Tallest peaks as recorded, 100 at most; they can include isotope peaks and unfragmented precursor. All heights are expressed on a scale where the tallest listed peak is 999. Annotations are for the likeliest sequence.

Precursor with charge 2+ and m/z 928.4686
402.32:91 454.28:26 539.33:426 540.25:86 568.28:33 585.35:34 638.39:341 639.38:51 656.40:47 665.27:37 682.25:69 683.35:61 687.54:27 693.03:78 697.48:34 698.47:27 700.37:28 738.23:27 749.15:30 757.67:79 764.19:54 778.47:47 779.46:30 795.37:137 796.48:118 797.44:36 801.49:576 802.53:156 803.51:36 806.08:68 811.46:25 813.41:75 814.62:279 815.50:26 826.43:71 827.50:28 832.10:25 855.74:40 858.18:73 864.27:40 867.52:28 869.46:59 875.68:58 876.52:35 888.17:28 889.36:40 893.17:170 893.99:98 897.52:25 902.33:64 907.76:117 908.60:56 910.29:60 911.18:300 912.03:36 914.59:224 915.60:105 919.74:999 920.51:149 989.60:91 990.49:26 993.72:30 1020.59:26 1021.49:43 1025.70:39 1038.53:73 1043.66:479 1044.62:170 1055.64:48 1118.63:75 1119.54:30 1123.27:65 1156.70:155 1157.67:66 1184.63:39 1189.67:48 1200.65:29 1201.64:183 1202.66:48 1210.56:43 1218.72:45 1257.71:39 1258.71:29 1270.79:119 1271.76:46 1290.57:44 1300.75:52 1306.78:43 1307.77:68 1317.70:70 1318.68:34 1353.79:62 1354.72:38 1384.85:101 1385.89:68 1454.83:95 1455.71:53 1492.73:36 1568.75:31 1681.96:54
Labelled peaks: y3 (402.32), y4 (539.33), y5 (638.39), y6 (801.49), y7 (914.59), y8 (1043.66), y9 (1156.70), y10 (1270.79), y11 (1384.85), y13 2+ (814.62), b6 (700.37), b7 (813.41), b9 (1055.64), b10 (1218.72), b11 (1317.70), b12 (1454.83), b13 (1568.75), b14 (1681.96), y7-NH3 (897.52), y8-H2O (1025.70), b4-H2O (454.28), b5-H2O (568.28), b6-H2O (682.25), b7-H2O (795.37), b9-NH3 (1038.53), b10-H2O (1200.65), b10-NH3 (1201.64), b11-NH3 (1300.75), parent-H2O 2+ (919.74), y4 isotope (540.25), y5 isotope (639.38), y6 isotope (802.53), y7 isotope (915.60), y8 isotope (1044.62), y9 isotope (1157.67), b10-NH3 isotope (1202.66), y10 isotope (1271.76), b11 isotope (1318.68), y11 isotope (1385.89), b12 isotope (1455.71)
Match: EVNENNIEIYVHNLR 0.99
Modifications: none; Formula: C80H126N24O27; Error: +0.1 ppm; Protein: Stage 0 sporulation protein A homolog (B2M23_15580, A0A0U2MG66); Location: 185-199; Organism: Eubacterium limosum; Observed mass: 1854.923 Da; Order not fixed by the main ion series: E1-V2, N3-E4

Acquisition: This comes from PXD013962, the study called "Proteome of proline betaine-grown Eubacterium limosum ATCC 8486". The sample was prepared from Eubacterium limosum. Sample conditions: strain: ATCC 8486; material: cells; medium: defined medium with 50 mM proline betaine; treatment: growth substrate proline betaine. Proteins were proteolysed with trypsin. Instrument used: Orbitrap Fusion. Fragment m/z values are accurate only to about 0.5.